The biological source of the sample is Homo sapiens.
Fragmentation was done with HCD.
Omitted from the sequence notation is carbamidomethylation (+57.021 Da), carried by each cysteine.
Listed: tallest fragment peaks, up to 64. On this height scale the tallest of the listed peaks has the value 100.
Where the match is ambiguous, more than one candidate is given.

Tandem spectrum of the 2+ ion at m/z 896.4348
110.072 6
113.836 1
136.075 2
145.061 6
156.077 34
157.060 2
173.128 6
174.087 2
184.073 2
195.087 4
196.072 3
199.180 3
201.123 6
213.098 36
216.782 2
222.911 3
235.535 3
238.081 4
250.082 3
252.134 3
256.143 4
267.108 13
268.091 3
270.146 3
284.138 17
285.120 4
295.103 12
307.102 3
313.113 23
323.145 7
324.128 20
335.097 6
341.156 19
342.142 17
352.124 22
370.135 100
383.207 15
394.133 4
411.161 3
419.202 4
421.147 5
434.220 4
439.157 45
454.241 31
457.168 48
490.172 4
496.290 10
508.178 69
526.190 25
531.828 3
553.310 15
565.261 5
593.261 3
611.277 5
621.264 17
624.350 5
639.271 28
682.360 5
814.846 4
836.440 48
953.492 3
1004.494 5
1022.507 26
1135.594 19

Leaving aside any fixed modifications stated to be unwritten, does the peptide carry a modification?
Yes. Mods: cyclisation to pyroglutamate on the N-terminus.

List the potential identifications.
(pyro)-QGSGGSSILGEPWVLQGH, firm

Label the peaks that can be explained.
ion	m/z
imm H	110.072
internal GS	145.061
y1	156.077
internal SI-CO	173.128
y2-H2O	195.087
internal SI	201.123
y2	213.098
b3-H2O	238.081
internal PW-CO	256.143
internal PW	284.138
a4	285.120
b4-H2O	295.103
b4	313.113
y3-H2O	323.145
y3-NH3	324.128
y3	341.156
a5	342.142
b5-H2O	352.124
b5	370.135
internal PWV	383.207
b6-H2O	439.157
y4	454.241
b6	457.168
internal PWVL	496.290
b7-H2O	526.190
y5	553.310
internal PWVLQ	624.350
b8-H2O	639.271
y7	836.440
y9-H2O	1004.494
y9	1022.507
y10	1135.594

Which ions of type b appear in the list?
b4, b5 and b6.

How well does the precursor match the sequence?
Computed m/z 896.4367, giving -2.1 ppm error.

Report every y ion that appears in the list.
y1, y2, y3, y4, y5, y7, y9 and y10.